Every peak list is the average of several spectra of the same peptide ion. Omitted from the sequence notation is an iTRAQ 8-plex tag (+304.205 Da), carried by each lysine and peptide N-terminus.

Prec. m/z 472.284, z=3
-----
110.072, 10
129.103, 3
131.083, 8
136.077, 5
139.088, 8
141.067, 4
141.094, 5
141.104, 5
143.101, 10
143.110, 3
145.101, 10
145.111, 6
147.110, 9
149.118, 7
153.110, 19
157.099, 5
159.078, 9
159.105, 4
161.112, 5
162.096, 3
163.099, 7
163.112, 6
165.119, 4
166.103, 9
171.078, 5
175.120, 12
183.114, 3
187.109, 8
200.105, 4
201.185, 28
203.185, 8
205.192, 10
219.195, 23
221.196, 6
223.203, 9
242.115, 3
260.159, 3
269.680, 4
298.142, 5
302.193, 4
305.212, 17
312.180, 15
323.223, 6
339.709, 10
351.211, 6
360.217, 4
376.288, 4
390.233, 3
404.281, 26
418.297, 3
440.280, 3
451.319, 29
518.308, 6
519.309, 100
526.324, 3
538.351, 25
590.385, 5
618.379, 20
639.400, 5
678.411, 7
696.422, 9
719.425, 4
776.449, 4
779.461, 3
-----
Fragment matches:
* 451.319 = y(1) +K
* 538.351 = y(2) +S
* 269.680 = y(2)++
* 639.400 = y(3) +T
* 696.422 = y(4) +G
* 404.281 = b(1) +V
* 519.309 = b(2) +D
* 618.379 = b(3) +V
* 719.425 = b(4) +T
* 776.449 = b(5) +G
* 678.411 = y(4)-H2O
* 339.709 = y(4)-H2O++
* 779.461 = y(5)-H2O
* 390.233 = y(5)-H2O++
* 376.288 = a(1)
* 590.385 = a(3)
* 131.083 = TG-CO internal
* 141.067 = TG-H2O internal
* 159.078 = TG internal
* 305.212 = whole tag
Match: VDVTGTSK
Probability: 0.99
Formula: C47[13C]14H107N15[15N]2O20
Calculated monoisotopic mass: 1413.8289 Da
Intensity explained: 48%
Taxon: Escherichia coli
Order not fixed by the main ion series: none

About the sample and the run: Species: Escherichia coli. The spectra were recorded with HCD fragmentation.